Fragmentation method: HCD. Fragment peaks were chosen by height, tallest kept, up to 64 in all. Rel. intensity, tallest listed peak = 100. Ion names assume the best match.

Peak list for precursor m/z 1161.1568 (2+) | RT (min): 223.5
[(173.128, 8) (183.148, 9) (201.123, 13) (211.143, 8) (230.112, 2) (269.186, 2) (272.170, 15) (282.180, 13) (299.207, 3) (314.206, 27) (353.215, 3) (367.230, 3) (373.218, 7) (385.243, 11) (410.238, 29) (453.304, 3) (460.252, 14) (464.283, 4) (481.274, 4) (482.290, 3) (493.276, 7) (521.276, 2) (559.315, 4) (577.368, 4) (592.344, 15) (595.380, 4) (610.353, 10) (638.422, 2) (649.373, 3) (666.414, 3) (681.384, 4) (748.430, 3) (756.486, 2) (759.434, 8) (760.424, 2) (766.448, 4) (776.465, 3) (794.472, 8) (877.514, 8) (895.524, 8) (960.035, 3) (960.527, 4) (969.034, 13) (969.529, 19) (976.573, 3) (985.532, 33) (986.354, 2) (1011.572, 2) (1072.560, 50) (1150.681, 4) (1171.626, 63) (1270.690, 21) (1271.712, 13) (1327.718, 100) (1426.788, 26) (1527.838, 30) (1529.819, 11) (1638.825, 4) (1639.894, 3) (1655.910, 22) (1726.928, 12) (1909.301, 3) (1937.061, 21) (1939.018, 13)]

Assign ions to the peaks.
y2 +PR (272.17), y3 +T (373.22), y4 +S (460.25), y5 +V (559.32), y7 +SL (759.43), y9 +PE (985.53), y10 +S (1072.56), y11 +V (1171.63), y12 +V (1270.69), y13 +G (1327.72), y14 +V (1426.79), y15 +T (1527.84), y16 +Q (1655.91), y17 +A (1726.93), y19 +PL (1937.06), y19++ (969.03), b2 +SL (201.12), b3 +L (314.21), b4 +A (385.24), b5 +P (482.29), b6 +L (595.38), b7 +A (666.41), b8 +Q (794.47), b9 +T (895.52), b12 +VGV (1150.68), y19-H2O++ (960.04), y19-NH3++ (960.53), b4-H2O (367.23), b5-H2O (464.28), b6-H2O (577.37), b8-H2O (776.47), b9-H2O (877.51), b10-H2O (976.57), a2 (173.13), a7 (638.42), int(PL-CO) (183.15), int(PL) (211.14), int(QT) (230.11), int(LAP) (282.18), int(APLA) (353.22), int(PLAQ) (410.24), int(PLAQTV) (610.35), y19++ isotope (969.53)

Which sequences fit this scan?
SLLAPLAQTVGVVSPESLVSTPR [almost certain, 99%]

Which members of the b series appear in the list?
b2, b3, b4, b5, b6, b7, b8, b9 and b12.

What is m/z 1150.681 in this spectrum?
m/z 1150.681 represents b12, namely the first 12 residues (SLLAPLAQTVGV), charge 1+.

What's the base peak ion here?
Ion y13 is the peak at m/z 1327.718: the last 13 residues (GVVSPESLVSTPR), charge 1+.